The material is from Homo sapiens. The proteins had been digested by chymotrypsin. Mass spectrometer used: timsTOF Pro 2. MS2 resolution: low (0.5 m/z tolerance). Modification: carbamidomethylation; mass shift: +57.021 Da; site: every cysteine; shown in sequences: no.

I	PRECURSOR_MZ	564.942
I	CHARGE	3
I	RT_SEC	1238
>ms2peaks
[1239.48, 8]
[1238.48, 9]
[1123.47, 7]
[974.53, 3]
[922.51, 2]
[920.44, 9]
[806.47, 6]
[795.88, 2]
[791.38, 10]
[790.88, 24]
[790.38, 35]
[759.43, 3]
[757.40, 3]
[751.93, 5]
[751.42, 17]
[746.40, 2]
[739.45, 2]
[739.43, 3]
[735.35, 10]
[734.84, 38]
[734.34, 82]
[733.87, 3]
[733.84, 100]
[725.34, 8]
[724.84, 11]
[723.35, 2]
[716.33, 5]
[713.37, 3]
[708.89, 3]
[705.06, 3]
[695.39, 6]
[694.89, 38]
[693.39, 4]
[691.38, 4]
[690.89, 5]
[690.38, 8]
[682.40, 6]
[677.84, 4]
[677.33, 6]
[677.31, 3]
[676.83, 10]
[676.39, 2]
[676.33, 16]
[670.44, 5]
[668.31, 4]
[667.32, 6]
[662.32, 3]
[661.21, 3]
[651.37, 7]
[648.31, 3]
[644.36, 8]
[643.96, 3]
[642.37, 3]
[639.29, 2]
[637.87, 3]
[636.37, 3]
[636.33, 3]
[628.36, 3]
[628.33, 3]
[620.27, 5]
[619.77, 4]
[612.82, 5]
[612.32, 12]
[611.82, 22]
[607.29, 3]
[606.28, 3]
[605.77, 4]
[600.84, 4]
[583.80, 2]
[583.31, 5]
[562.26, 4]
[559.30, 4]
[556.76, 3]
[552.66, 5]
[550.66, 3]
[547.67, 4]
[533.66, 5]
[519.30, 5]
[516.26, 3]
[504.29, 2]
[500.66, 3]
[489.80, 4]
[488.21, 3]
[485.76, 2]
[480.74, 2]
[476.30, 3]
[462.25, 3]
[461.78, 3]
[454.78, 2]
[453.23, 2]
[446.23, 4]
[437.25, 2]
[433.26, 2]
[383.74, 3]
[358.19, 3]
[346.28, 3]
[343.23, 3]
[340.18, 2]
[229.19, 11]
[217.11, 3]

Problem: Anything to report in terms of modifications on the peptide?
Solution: Modifications to report: none.

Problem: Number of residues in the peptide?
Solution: Peptide length = 16 residues.

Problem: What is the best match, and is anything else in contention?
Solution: IIDEGEDDLGRGGHPL
P(correct): 0.99

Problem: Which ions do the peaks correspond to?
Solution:
y2 229.19
y6 636.33
y7 693.39
y8 806.47
y12++ 611.82
y14++ 733.84
y15++ 790.38
y13++ or y7-NH3 676.33